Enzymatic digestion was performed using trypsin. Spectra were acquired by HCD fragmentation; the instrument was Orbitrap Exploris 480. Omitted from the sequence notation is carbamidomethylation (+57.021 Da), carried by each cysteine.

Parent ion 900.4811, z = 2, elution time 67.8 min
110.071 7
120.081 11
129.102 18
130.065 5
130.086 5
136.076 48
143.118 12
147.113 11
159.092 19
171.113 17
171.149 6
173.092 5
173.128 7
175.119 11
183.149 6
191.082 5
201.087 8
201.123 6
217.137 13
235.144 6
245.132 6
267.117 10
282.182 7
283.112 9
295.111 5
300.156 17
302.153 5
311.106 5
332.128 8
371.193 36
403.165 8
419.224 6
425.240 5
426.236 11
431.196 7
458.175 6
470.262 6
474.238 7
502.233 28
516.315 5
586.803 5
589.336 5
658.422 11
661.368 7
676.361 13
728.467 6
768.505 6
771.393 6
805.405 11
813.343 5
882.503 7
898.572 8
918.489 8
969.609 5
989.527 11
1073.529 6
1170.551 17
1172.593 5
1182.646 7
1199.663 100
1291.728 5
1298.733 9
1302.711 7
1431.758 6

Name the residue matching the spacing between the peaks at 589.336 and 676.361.
The residue mass of serine (S) is 87.032, which matches the gap of 87.025.

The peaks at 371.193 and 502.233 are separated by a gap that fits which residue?
The gap is 131.040, which matches methionine (M), residue mass 131.040.

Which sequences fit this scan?
#1 AVEAMVPIAIESGINSAK | 99%

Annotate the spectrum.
[(147.113, "y1"), (419.224, "y4"), (589.336, "y6"), (676.361, "y7"), (805.405, "y8"), (918.489, "y9"), (989.527, "y10"), (1199.663, "y12"), (1298.733, "y13"), (171.113, "b2"), (300.156, "b3"), (371.193, "b4"), (502.233, "b5"), (129.102, "y1-H2O"), (130.086, "y1-NH3"), (201.123, "y2-NH3"), (1182.646, "y12-NH3"), (143.118, "a2"), (474.238, "a5"), (173.092, "internal EA-CO"), (201.087, "internal EA"), (282.182, "internal PIA"), (302.153, "internal AMV"), (332.128, "internal EAM"), (431.196, "internal VEAM")]

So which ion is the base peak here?
The signal at m/z 1199.663 is annotated y12: the last 12 residues (PIAIESGINSAK), charge 1+.

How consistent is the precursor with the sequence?
The deviation from the calculated m/z of 900.4822 is -1.2 ppm.